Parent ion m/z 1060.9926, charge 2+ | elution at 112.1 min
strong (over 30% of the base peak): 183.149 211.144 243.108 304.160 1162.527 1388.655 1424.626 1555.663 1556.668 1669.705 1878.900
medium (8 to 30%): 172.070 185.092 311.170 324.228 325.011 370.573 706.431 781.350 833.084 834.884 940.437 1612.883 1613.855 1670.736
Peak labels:
- 172.070: b2
- 183.149: int PI-28
- 211.144: int PI
- 243.108: b3
- 304.160: y2
- 324.228: int PII
- 781.350: y6
- 834.884: y13^2
- 1162.527: y9
- 1424.626: y11
- 1555.663: y12
- 1556.668: y12 iso1
- 1878.900: y15
Candidate: NGAPIIMS[Formyl]FPHFYQADER
Confidence: tentative, 40%
Neutral mass: 2119.971 Da

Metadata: The biological material was derived from Homo sapiens. Recorded for this sample: material: retinal pigment epithelium, organelle-enriched fraction; clinical group: no AMD (Minnesota Grading System stage 1). Protease for the digest: trypsin. Data were collected on Orbitrap Fusion Lumos.